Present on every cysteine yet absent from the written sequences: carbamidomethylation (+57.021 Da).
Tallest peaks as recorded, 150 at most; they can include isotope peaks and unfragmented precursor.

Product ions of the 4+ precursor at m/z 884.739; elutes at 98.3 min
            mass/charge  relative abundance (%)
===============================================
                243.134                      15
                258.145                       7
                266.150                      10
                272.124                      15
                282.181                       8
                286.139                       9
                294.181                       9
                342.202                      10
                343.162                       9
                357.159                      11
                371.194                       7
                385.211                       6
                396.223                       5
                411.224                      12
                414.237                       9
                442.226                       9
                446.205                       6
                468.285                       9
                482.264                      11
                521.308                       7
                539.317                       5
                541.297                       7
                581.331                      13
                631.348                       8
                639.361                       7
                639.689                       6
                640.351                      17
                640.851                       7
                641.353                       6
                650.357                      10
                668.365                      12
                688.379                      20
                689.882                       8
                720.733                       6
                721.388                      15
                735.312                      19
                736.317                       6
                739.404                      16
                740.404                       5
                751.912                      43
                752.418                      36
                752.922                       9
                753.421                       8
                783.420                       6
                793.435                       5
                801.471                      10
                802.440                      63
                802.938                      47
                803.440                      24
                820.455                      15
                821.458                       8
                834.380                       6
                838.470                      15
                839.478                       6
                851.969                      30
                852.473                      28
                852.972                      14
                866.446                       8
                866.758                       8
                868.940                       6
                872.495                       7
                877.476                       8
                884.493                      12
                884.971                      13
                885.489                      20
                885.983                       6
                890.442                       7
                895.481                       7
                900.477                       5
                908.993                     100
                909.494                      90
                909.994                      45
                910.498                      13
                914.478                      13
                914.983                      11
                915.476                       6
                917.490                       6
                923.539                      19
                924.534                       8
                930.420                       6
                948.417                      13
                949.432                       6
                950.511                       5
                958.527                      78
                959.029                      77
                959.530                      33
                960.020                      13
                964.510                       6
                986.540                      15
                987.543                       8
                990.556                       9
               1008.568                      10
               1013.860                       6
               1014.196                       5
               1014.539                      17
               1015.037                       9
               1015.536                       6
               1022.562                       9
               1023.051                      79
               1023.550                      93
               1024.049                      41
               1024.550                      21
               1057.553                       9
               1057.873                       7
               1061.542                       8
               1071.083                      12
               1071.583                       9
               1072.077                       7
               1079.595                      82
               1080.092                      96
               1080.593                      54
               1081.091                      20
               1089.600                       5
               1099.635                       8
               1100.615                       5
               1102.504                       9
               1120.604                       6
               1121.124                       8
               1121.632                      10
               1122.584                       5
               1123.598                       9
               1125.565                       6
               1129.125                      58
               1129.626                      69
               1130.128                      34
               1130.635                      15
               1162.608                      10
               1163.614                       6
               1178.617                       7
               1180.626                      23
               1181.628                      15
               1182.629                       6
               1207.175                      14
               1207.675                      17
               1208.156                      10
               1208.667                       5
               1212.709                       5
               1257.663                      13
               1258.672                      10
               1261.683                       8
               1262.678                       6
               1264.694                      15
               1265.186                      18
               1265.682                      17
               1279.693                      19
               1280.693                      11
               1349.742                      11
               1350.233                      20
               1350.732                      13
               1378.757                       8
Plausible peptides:
#1 VGTPIAEAVGLDGVVLEVNVTPNRPDALSHLGVAR - very high, 98%
PTMs: none | Formula: C155H259N45O49 | Theoretical neutral mass: 3534.9158 Da | Share of listed intensity explained: 79% | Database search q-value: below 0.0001 | Protein match: Phenylalanine--tRNA ligase beta subunit (pheT, Q1D6D9) | Position in protein: 154-188 | Protein's organism: Myxococcus xanthus | Residues the ladder does not order: V1-T3, P4-I5, P22-D26, A27-R35
Ion assignments: 908.993 y17^2; 1080.092 y20^2 M+1; 1023.550 y19^2 M+1; 909.494 y17^2 M+1; 1079.595 y20^2; 1023.051 y19^2; 958.527 y18^2; 959.029 y18^2 M+1; 1129.626 y21^2 M+1; 802.440 y15^2; 1129.125 y21^2; 1080.593 y20^2 M+2; 802.938 y15^2 M+1; 909.994 y17^2 M+2; 751.912 y14^2; 1024.049 y19^2 M+2; 752.418 y14^2 M+1; 1130.128 y21^2 M+2; 959.530 y18^2 M+2; 851.969 y16^2; 852.473 y16^2 M+1; 803.440 y15^2 M+2; 1180.626 b13; 1024.550 y19^2 M+3; 1350.233 y26^2 M+1; 1081.091 y20^2 M+3; 1279.693 b14; 923.539 y9; 1265.186 y24^2 M+1; 1014.539 y19-NH3^2; 1207.675 y23^2 M+1; 1265.682 y24^2 M+2; 739.404 b8; 838.470 b9; 721.388 b8-H2O; 243.134 internal LE; 820.455 b9-H2O; 1264.694 y24^2; 1181.628 b13 M+1; 272.124 internal AEA; 1130.635 y21^2 M+3; 1207.175 y23^2; 852.972 y16^2 M+2; 581.331 internal PIAEAV; 910.498 y17^2 M+3; 1350.732 y26^2 M+2; 668.365 b7; 411.224 internal PIAE; 1071.083 y20-NH3^2; 1280.693 b14 M+1; 1349.742 y26^2; 482.264 internal PIAEA; 1162.608 b13-H2O; 1008.568 b11; 650.357 b7-H2O; 342.202 internal VLE; 343.162 internal EVN; 468.285 b5; 1015.037 y19-NH3^2 M+1; 752.922 y14^2 M+2; 1071.583 y20-NH3^2 M+1; 286.139 internal GLD; 414.237 internal VNVT; 990.556 b11-H2O; 1123.598 b12; 1261.683 b14-H2O; 282.181 internal PIA; 1378.757 b15; 753.421 y14^2 M+3; 821.458 b9-H2O M+1; 877.476 b10-H2O; 371.194 internal AEAV; 639.361 y18^3; 1072.077 y20-NH3^2 M+2; 895.481 b10; 258.145 b3; 521.308 b6-H2O; 1015.536 y19-NH3^2 M+2; 1163.614 b13-H2O M+1; 1120.604 y21-NH3^2; 385.211 internal IAEA; 839.478 b9 M+1; 1182.629 b13 M+2; 1262.678 b14-H2O M+1; 740.404 b8 M+1; 900.477 y17-NH3^2; 539.317 b6; 793.435 y15-H2O^2

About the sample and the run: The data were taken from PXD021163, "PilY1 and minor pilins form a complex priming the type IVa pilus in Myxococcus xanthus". Source species: Myxococcus xanthus DK 1622. Recorded for this sample: strain: DK1622 derivative. Protein digestion was performed with trypsin. Spectra were acquired on Q Exactive.